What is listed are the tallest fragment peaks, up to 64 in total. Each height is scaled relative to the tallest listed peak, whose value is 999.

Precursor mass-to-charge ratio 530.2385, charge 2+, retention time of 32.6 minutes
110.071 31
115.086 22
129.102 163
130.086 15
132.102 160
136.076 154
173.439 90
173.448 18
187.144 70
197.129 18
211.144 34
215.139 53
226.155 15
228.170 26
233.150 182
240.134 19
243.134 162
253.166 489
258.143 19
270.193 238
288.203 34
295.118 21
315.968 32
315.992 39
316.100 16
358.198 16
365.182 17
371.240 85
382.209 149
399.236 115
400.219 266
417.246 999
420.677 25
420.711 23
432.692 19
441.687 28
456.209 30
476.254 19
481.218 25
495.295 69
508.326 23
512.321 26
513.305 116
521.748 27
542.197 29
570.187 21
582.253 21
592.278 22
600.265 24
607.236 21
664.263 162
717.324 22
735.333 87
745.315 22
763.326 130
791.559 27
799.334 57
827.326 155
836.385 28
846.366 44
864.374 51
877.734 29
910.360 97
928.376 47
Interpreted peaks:
  132.102 y1
  136.076 Imm-Y
  215.139 y2-H2O
  233.150 y2
  240.134 b2-H2O
  258.143 b2
  295.118 b5-H2O²⁺
  456.209 b4-CH4SO
  600.265 b6-CH4SO
  607.236 b5
  664.263 b6
  763.326 b7-CH4SO
  799.334 a7
  827.326 b7
  864.374 b8-CH4SO
  910.360 b8-H2O
  928.376 b8
Possible identities:
- KEDM[Oxidation]SGYTI (confidence 0.99)
Chemical formula: C44H70N10O18S | Error: +3.2 ppm | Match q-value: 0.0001 | Source protein: Interferon-stimulated gene 20 kDa protein (ISG20, Q96AZ6) | Organism: Homo sapiens | Precursor neutral mass: 1058.462 Da | Order not shown by the fragments: K1-E2, D3-S5

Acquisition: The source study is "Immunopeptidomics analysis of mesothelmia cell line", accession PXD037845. Species sampled: Homo sapiens. The spectra come from peptides that were not subjected to protease digestion. Acquired on Orbitrap Fusion.